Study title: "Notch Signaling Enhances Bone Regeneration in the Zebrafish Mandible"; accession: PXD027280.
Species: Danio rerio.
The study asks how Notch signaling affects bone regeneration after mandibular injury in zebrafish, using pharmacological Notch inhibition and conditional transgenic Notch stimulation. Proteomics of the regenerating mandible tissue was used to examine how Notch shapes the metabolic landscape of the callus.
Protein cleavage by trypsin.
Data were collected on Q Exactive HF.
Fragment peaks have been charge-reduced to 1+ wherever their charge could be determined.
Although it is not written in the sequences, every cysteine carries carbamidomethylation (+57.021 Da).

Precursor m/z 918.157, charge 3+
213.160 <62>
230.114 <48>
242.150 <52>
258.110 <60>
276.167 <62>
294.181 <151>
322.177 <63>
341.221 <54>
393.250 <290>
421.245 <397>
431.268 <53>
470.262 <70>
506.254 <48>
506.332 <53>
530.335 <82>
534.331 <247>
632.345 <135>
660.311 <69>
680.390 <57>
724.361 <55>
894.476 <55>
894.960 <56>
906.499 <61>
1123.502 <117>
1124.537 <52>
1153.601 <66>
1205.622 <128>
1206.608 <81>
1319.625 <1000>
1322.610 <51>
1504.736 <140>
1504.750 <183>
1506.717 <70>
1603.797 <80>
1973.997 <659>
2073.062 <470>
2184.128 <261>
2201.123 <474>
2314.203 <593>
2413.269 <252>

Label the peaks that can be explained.
213.160 int(IV), 242.150 int(IQ), 258.110 int(GEA), 276.167 y2+, 322.177 b3-H2O+, 421.245 b4-H2O+, 506.254 y4+, 534.331 b5-H2O+, 660.311 y11++, 680.390 b6+, 724.361 y12++, 894.476 y16++, 1123.502 y9+, 1319.625 y11+, 1504.736 y13+, 1603.797 y14+, 1973.997 y18+, 2073.062 y19+, 2201.123 y20+, 2314.203 y21+, 2413.269 y22+

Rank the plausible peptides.
EPIVIQVGEALVGKPVSCQLETETR
Conf.: 0.99

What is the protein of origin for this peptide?
Complement C4-B (c4b, A0AB13A3K7), residues 41 to 65.

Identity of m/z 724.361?
The peak at m/z 724.361 belongs to y12++, i.e. the last 12 residues (KPVSCQLETETR), charge 2+.

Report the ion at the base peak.
m/z 1319.625 is due to y11+, that is, the last 11 residues (PVSCQLETETR), charge 1+.